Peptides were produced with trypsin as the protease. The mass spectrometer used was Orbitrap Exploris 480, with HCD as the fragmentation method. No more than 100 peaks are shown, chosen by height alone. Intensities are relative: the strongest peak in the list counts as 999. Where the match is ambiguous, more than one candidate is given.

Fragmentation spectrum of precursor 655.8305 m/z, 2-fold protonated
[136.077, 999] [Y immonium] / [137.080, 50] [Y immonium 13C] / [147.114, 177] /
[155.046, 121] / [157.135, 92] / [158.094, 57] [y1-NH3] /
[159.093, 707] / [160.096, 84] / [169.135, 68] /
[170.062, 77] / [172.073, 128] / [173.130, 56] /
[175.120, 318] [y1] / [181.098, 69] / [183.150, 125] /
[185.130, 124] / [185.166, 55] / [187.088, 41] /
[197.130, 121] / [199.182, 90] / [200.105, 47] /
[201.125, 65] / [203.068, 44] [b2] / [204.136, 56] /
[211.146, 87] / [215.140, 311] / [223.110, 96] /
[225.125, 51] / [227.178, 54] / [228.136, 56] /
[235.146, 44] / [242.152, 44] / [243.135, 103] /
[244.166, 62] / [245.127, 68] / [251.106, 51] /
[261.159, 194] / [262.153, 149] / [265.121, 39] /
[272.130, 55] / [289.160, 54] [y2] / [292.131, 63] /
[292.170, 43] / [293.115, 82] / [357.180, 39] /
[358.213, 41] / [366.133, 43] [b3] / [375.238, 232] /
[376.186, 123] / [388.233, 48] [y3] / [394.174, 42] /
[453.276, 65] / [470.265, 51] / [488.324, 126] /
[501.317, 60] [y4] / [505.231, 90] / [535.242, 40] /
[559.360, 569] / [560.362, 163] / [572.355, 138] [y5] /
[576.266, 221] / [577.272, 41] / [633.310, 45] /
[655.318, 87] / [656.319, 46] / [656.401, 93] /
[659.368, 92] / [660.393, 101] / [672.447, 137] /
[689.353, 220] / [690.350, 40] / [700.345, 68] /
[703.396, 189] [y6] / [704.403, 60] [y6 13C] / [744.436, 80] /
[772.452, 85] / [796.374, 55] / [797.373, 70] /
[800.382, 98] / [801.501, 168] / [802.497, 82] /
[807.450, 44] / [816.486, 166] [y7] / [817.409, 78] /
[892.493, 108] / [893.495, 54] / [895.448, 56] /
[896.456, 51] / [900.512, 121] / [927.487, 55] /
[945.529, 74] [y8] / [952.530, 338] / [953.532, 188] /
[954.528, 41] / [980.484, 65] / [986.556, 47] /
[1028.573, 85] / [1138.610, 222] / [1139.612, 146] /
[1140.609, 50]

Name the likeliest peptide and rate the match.
1. SDYELMALVNR [very strong]
Likely also present: LAVQQIFSHLR, 2+, precursor 656.39. Ions: 185.130 b2, 659.368 y5, 772.452 y6, 900.512 y7, 1028.573 y8